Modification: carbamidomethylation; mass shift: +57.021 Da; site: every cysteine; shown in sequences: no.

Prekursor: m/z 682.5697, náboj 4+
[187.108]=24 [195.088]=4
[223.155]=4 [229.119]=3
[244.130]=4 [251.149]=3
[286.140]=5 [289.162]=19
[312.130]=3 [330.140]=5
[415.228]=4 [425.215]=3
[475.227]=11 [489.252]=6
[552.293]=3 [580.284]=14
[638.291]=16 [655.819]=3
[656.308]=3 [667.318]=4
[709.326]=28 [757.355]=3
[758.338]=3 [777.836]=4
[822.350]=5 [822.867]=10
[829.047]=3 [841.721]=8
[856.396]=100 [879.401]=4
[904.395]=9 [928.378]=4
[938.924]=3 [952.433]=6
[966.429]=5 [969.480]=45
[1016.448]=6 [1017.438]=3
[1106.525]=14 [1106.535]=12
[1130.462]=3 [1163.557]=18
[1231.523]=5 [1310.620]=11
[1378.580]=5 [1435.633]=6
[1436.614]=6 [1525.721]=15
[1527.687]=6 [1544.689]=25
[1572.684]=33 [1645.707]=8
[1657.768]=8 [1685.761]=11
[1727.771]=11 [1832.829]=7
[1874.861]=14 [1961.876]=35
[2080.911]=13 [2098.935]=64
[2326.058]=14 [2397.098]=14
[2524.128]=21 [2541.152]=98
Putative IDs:
1. SVGSAGGIHSFSDSQFGHIFAYGENR, probability 0.99
Theoretical neutral mass: 2726.2473 Da | Mass error: +0.9 ppm | Intensity explained: 71% | Cleavages seen: 19 of 25 | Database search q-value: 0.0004 | From protein: Biotin carboxylase (SMACR_09567, A0A8S8ZG96) | Location: 483-508 | Observed mass: 2726.250 Da | Specificity: one end was not made by the enzyme
Fragment annotation:
[187.108]=24 [b2] [195.088]=4 [int GH]
[223.155]=4 [int IH-CO] [229.119]=3 [none]
[244.130]=4 [b3] [251.149]=3 [int IH]
[286.140]=5 [none] [289.162]=19 [y2]
[312.130]=3 [none] [330.140]=5 [none]
[415.228]=4 [none] [425.215]=3 [none]
[475.227]=11 [y4] [489.252]=6 [none]
[552.293]=3 [none] [580.284]=14 [none]
[638.291]=16 [y5] [655.819]=3 [y11 2+]
[656.308]=3 [none] [667.318]=4 [none]
[709.326]=28 [y6] [757.355]=3 [none]
[758.338]=3 [none] [777.836]=4 [none]
[822.350]=5 [none] [822.867]=10 [none]
[829.047]=3 [none] [841.721]=8 [none]
[856.396]=100 [y7] [879.401]=4 [none]
[904.395]=9 [none] [928.378]=4 [none]
[938.924]=3 [none] [952.433]=6 [none]
[966.429]=5 [none] [969.480]=45 [y8]
[1016.448]=6 [none] [1017.438]=3 [none]
[1106.525]=14 [y19 2+] [1106.535]=12 [y9]
[1130.462]=3 [none] [1163.557]=18 [y10]
[1231.523]=5 [none] [1310.620]=11 [y11]
[1378.580]=5 [none] [1435.633]=6 [none]
[1436.614]=6 [none] [1525.721]=15 [y13]
[1527.687]=6 [none] [1544.689]=25 [none]
[1572.684]=33 [none] [1645.707]=8 [none]
[1657.768]=8 [none] [1685.761]=11 [none]
[1727.771]=11 [y15] [1832.829]=7 [none]
[1874.861]=14 [y16] [1961.876]=35 [y17]
[2080.911]=13 [y18-H2O] [2098.935]=64 [y18]
[2326.058]=14 [y21] [2397.098]=14 [y22]
[2524.128]=21 [y24-NH3] [2541.152]=98 [y24]

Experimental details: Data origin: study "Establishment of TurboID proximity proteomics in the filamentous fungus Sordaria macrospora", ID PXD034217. Sample from Sordaria macrospora. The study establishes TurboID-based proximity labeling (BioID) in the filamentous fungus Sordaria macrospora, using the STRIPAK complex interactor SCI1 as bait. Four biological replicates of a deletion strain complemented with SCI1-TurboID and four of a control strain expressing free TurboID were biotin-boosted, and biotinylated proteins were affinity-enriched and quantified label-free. Experimental condition: material: mycelium; medium: Sordaria Westergaard's medium with 50 nM biotin and 40 mg/L arginine; time: 4 days growth; treatment: biotin boost 10 µM, 30 min; extract: biotin affinity purification (Strep-Tactin). Proteolytic enzyme: trypsin. The instrument was Q Exactive HF. Charge deconvolution was applied to those fragments whose charge was readable.